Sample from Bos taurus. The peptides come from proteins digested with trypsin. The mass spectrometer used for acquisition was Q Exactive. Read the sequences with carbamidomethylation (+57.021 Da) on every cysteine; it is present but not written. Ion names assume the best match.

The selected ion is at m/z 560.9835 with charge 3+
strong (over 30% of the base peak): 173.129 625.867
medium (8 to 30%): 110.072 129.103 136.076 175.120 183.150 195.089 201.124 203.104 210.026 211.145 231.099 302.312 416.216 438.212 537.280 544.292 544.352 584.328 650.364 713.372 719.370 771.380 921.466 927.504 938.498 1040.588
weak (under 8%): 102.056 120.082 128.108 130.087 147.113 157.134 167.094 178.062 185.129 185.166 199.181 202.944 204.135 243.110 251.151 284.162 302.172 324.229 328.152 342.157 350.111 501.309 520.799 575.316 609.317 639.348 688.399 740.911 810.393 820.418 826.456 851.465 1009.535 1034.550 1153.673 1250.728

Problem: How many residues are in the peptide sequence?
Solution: Residue count: 15.

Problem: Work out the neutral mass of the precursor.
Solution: Result 1679.929 Da; calc: (m/z − 1.00728) × 3.

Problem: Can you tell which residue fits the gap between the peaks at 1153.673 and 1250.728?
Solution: Observed 97.055, residue mass 97.053, matched to proline (P).

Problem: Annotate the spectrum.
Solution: immonium E at 102.056 | immonium H at 110.072 | GH-CO internal at 167.094 | a2 at 173.129 | y1 at 175.120 | PI-CO internal at 183.150 | GH internal at 195.089 | b2 at 201.124 | TE-CO internal at 203.104 | PI internal at 211.145 | TE internal at 231.099 | b3-H2O at 284.162 | b3 at 302.172 | PII internal at 324.229 | TEP internal at 328.152 | y9++ at 520.799 | y5 at 584.328 | y11++ at 625.867 | y6 at 713.372 | y13++ at 740.911 | y7 at 826.456 | y8 at 927.504 | y9 at 1040.588 | y10 at 1153.673 | y11 at 1250.728

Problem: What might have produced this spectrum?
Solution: SITEPIITLEGHSKR (very strong)

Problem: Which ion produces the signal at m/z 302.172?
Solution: m/z 302.172 is due to b3, that is, the first 3 residues (SIT), charge 1+.